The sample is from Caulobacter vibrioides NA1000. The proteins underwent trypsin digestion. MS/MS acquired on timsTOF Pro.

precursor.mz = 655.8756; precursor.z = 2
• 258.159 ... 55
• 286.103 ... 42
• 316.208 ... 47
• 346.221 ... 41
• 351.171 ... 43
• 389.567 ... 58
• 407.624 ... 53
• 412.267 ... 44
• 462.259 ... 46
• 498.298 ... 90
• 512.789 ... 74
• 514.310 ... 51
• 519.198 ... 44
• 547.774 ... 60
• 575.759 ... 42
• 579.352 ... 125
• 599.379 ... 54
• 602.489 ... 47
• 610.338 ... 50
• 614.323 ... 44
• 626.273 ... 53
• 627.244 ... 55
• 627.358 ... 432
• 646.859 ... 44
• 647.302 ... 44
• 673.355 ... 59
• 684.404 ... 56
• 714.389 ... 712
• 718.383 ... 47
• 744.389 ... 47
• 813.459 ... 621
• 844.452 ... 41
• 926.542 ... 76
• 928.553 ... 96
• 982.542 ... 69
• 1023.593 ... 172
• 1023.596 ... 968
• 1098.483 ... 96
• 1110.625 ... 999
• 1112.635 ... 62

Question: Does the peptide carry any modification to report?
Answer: No modifications to list.

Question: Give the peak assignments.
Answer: 627.358 [y6] | 714.389 [y7] | 813.459 [y8] | 926.542 [y9] | 1023.593 [y10] | 1110.625 [y11] | 498.298 [b5] | 610.338 [y6-17] | 579.352 [b6-18]

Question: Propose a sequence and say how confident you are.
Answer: TVSPIVSPANLGR (0.99)

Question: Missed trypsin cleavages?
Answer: There are none.